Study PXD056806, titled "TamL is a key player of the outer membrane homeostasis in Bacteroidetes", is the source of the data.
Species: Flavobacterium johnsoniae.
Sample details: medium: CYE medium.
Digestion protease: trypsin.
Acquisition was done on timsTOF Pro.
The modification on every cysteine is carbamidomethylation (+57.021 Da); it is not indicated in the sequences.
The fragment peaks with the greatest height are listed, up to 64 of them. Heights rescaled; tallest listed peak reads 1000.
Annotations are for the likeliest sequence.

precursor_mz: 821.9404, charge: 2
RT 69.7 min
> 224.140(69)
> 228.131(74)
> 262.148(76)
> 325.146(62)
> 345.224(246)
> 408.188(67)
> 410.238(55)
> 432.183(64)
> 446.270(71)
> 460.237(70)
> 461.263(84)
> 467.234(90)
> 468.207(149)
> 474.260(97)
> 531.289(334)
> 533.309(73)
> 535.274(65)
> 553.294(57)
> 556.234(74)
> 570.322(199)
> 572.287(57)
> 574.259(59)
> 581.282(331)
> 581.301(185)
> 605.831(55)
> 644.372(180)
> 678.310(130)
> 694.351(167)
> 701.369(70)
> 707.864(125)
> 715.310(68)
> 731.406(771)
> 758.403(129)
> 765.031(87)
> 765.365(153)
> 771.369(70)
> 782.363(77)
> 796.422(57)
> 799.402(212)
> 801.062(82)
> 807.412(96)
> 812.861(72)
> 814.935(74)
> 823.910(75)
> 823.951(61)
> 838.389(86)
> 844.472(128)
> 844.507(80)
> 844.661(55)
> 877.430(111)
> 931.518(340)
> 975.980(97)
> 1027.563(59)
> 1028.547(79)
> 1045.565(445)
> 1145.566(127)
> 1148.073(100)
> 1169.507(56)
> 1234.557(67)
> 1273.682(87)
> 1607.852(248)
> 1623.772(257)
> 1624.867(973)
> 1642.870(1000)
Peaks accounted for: y(3) +AVR = 345.224, y(5) +AD = 531.289, y(6) +I = 644.372, y(7) +S = 731.406, y(9) +SL = 931.518, y(10) +N = 1045.565, y(13)^2 +ENL = 701.369, b(7) = 799.402, y(10)-H2O = 1027.563, y(10)-NH3 = 1028.547, b(2)-H2O = 224.140, b(4)-NH3 = 468.207, b(6)-H2O = 694.351, b(7)-NH3 = 782.363, prec = 1642.870
Match: QLENLNSLSIADAVR (0.99)
Modified residues: none
Monoisotopic mass: 1641.8686 Da
From protein: TonB-dependent receptor (Fjoh_1875, A5FIR8)
Residues: 74-88
Observed mass: 1641.866 Da
Order not shown by the fragments: Q1-L2, E3-L5, A11-D12, A13-R15